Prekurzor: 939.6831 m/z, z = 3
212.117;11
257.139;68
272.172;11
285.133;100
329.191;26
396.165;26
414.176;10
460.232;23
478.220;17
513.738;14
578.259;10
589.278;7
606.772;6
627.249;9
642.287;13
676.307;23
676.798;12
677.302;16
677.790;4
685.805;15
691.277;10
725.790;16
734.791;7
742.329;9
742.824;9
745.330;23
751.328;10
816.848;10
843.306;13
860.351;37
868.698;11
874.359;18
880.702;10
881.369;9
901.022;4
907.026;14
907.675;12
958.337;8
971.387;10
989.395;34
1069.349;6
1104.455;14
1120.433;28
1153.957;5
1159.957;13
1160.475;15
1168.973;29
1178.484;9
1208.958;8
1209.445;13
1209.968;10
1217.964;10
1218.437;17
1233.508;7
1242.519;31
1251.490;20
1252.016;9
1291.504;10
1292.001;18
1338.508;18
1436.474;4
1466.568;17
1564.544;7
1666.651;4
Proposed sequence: HFESTGRAS(ph)AEGASMMEDS(ph)SEMGPR
Certainty: low, 55%
Also possible: HFES(ph)TGRASAEGASMMEDS(ph)SEMGPR, very low, 30%; HFEST(ph)GRASAEGASMMEDS(ph)SEMGPR, very low, 10%
Same sequence; the site is what is uncertain.
Observed mass: 2816.027 Da
Peaks accounted for under the best match: 257.139 = a2 | 272.172 = y2 | 285.133 = b2 | 329.191 = y3 | 396.165 = b3-H2O | 414.176 = b3 | 460.232 = y4 | 478.220 = b9-H3PO4^2 | 513.738 = b10-H3PO4^2 | 578.259 = b11-H3PO4^2 | 589.278 = y5 | 606.772 = b12-H3PO4^2 | 627.249 = b11^2 | 642.287 = b13-H3PO4^2 | 676.307 = y6 | 677.302 = y6 iso1 | 685.805 = b14-H3PO4^2 | 691.277 = b13^2 | 725.790 = b14-H2O^2 | 734.791 = b14^2 | 745.330 = y7-H3PO4 | 751.328 = b15-H3PO4^2 | 816.848 = b16-H3PO4^2 | 843.306 = y7 | 860.351 = y8-H3PO4 | 881.369 = b17-H3PO4^2 | 907.026 = prec-H3PO4^3 | 958.337 = y8 | 989.395 = y9-H3PO4 | 1069.349 = y9-H2O | 1120.433 = y10-H3PO4 | 1217.964 = y23-H3PO4^2 | 1251.490 = y11-H3PO4 | 1291.504 = y24-H3PO4^2 | 1292.001 = y24-H3PO4^2 iso1 | 1338.508 = y12-H3PO4 | 1436.474 = y12 | 1466.568 = y14-H3PO4 | 1564.544 = y14 | 1666.651 = y16-H3PO4

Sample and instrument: Species sampled: Xenopus tropicalis. The sample: material: whole embryo lysate, soluble fraction; genotype: wild type; treatment: uninjected control; time: stage 10. The spectra were recorded on LTQ Orbitrap Elite.